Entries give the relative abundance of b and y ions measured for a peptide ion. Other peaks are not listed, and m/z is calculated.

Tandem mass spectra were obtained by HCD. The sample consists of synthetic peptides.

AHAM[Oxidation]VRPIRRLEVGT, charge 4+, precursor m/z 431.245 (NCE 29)
120.07	6	y_1
177.09	2	y_2
209.10	30	b_2
276.16	1	y_3
280.14	2	b_3
337.70	1	y_6(2+)
341.68	1	b_6(2+)
402.23	1	b_10(3+)
415.75	26	y_7(2+)
427.18	1	b_4
432.60	2	y_11(3+)
472.29	3	y_8(2+)
481.61	3	y_12(3+)
482.94	3	b_12(3+)
505.29	100	y_13(3+)
515.96	1	b_13(3+)
520.81	8	y_9(2+)
534.97	3	b_14(3+)
550.98	27	y_14(3+)
648.40	1	y_11(2+)
721.92	1	y_12(2+)

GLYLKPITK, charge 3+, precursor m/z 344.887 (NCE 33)
147.11	92	y_1
171.11	24	b_2
248.16	69	y_2
361.24	18	y_3
458.30	100	y_4
586.39	51	y_5
699.48	16	y_6

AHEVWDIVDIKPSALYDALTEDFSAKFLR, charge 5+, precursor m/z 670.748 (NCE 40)
175.12	35	y_1
209.10	80	b_2
219.11	6	b_4(2+)
288.20	14	y_2
312.15	3	b_5(2+)
338.15	100	b_3
361.22	10	y_6(2+)
426.21	2	b_7(2+)
434.76	24	y_7(2+)
435.27	35	y_3
437.21	54	b_4
492.27	22	y_8(2+)
556.79	20	y_9(2+)
563.37	26	y_4
607.31	67	y_10(2+)
623.29	15	b_5
634.40	27	y_5
663.86	16	y_11(2+)
699.37	9	y_12(2+)
721.44	52	y_6
738.32	57	b_6
756.89	8	y_13(2+)
781.40	4	b_14(2+)
851.40	34	b_7
868.50	46	y_7
950.47	13	b_8
983.53	45	y_8
1022.52	3	y_18(2+)
1065.50	17	b_9
1112.57	26	y_9
1178.58	13	b_10
1213.62	34	y_10
1326.71	5	y_11
1397.74	2	y_12

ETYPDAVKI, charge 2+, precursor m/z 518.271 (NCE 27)
132.10	6	y_1
231.10	11	b_2
260.20	27	y_2
321.69	78	y_6(2+)
359.27	5	y_3
394.16	1	b_3
403.23	17	y_7(2+)
430.30	9	y_4
545.33	14	y_5
642.38	100	y_6
677.28	1	b_6
776.35	1	b_7
805.45	24	y_7
906.49	2	y_8

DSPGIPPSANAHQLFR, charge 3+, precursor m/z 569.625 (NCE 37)
175.12	10	y_1
203.07	5	b_2
322.19	4	y_2
350.70	4	y_5(2+)
357.14	15	b_4
435.27	5	y_3
443.24	3	y_7(2+)
470.22	3	b_5
478.76	7	y_8(2+)
522.27	15	y_9(2+)
563.33	11	y_4
570.80	60	y_10(2+)
619.33	100	y_11(2+)
700.39	14	y_5
771.43	8	y_6
885.47	9	y_7
956.51	8	y_8
1043.54	17	y_9
1140.59	26	y_10
1237.64	3	y_11

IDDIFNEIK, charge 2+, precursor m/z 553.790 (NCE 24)
147.11	7	y_1
229.12	53	b_2
260.20	7	y_2
344.15	41	b_3
389.24	3	y_3
439.73	1	y_7(2+)
457.23	8	b_4
503.28	15	y_4
604.30	2	b_5
650.35	77	y_5
718.34	1	b_6
763.43	20	y_6
847.38	4	b_7
878.46	100	y_7
960.47	2	b_8
993.49	88	y_8

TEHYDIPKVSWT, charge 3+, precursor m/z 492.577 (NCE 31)
120.07	85	y_1
231.10	5	b_2
306.14	2	y_2
323.63	12	b_5(2+)
359.20	7	y_6(2+)
368.16	50	b_3
428.70	2	b_7(2+)
492.25	1	y_4
492.74	1	b_8(2+)
531.22	12	b_4
542.28	3	b_9(2+)
585.79	8	b_10(2+)
620.34	5	y_5
646.25	100	b_5
717.39	24	y_6
759.33	62	b_6
856.38	4	b_7
945.50	1	y_8
984.48	2	b_8
1083.55	1	b_9

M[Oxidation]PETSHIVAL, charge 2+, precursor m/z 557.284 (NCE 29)
132.10	17	y_1
203.14	34	y_2
245.10	8	b_2
302.21	8	y_3
350.14	56	b_6(2+)
374.14	5	b_3
406.68	100	b_7(2+)
415.29	1	y_4
456.22	62	b_8(2+)
475.19	2	b_4
483.77	5	y_9(2+)
491.74	42	b_9(2+)
552.35	2	y_5
562.22	3	b_5
639.38	2	y_6
699.28	71	b_6
740.43	3	y_7
812.36	27	b_7
869.47	5	y_8
911.43	15	b_8
966.53	7	y_9
982.47	6	b_9

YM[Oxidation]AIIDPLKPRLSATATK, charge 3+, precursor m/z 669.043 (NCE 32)
147.11	10	y_1
248.16	7	y_2
311.11	28	b_2
319.20	2	y_3
382.14	24	b_3
420.25	1	y_4
472.78	2	y_9(2+)
491.28	1	y_5
495.23	6	b_4
531.29	2	b_9(2+)
536.83	2	y_10(2+)
578.31	1	y_6
593.37	4	y_11(2+)
608.31	1	b_5
641.90	100	y_12(2+)
691.40	1	y_7
699.41	17	y_13(2+)
723.34	1	b_6
755.95	34	y_14(2+)
793.44	1	b_14(2+)
812.49	22	y_15(2+)
847.50	1	y_8
848.01	59	y_16(2+)
921.53	2	y_17(2+)
944.55	13	y_9
1072.65	3	y_10
1185.73	1	y_11
1282.78	8	y_12
1397.81	3	y_13
1510.90	1	y_14

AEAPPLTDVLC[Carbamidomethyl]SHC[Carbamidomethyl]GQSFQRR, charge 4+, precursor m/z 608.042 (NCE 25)
201.09	22	b_2
272.12	8	b_3
519.75	1	y_8(2+)
545.59	4	y_13(3+)
617.62	1	y_15(3+)
655.31	2	y_16(3+)
687.66	55	y_17(3+)
711.81	1	y_11(2+)
720.01	100	y_18(3+)
743.69	22	y_19(3+)
768.35	2	y_12(2+)
817.89	2	y_13(2+)
875.40	2	y_14(2+)
925.92	7	y_15(2+)
982.46	2	y_16(2+)
1030.99	25	y_17(2+)